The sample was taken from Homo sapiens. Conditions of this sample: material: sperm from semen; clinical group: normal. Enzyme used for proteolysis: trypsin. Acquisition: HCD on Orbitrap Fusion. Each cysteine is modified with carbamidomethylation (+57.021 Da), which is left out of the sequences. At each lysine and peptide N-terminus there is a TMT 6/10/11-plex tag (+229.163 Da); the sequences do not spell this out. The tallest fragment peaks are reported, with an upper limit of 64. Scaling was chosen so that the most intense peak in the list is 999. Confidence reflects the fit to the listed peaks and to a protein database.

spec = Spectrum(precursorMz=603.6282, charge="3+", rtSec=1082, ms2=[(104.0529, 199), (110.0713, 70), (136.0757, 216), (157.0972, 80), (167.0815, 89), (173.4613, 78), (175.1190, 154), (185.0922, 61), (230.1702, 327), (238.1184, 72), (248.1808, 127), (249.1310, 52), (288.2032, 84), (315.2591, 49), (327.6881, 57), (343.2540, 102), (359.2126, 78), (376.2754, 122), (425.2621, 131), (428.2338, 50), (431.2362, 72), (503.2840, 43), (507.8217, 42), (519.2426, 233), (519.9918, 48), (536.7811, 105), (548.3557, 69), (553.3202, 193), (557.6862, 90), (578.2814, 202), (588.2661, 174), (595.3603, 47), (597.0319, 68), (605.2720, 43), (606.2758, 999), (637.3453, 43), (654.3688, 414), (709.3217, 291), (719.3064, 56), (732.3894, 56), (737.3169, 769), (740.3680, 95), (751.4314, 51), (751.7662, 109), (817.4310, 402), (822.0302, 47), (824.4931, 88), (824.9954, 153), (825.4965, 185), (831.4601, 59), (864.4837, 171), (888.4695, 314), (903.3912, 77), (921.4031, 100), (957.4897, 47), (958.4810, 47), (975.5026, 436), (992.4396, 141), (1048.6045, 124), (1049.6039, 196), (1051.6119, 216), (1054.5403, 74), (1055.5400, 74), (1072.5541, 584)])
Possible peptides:
* ECSMPSAYTQHLR [99%]
Elemental formula: C73[13C]4H122N21[15N]O24S2 | Explained intensity: 73% | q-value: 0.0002 | From protein: Tektin bundle-interacting protein 1 (TEKTIP1, A6NCJ1) | Taxon: Homo sapiens | Neutral mass: 1807.863 Da | Order not shown by the fragments: none
Peak labels: 104.0529 (immonium M), 110.0713 (immonium H), 136.0757 (immonium Y), 157.0972 (internal PS-CO), 167.0815 (internal PS-H2O), 175.1190 (y1), 185.0922 (internal PS), 230.1702 (whole tag), 288.2032 (y2), 327.6881 (y5^2+), 359.2126 (b1), 425.2621 (y3), 519.2426 (b2), 536.7811 (y9^2+), 553.3202 (y4), 578.2814 (a3), 588.2661 (b3-H2O), 606.2758 (b3), 637.3453 (y5-NH3), 654.3688 (y5), 709.3217 (a4), 719.3064 (b4-H2O), 737.3169 (b4), 817.4310 (y6), 888.4695 (y7), 903.3912 (b6-H2O), 921.4031 (b6), 957.4897 (y8-H2O), 958.4810 (y8-NH3), 975.5026 (y8), 992.4396 (b7), 1054.5403 (y9-H2O), 1055.5400 (y9-H2O isotope), 1072.5541 (y9)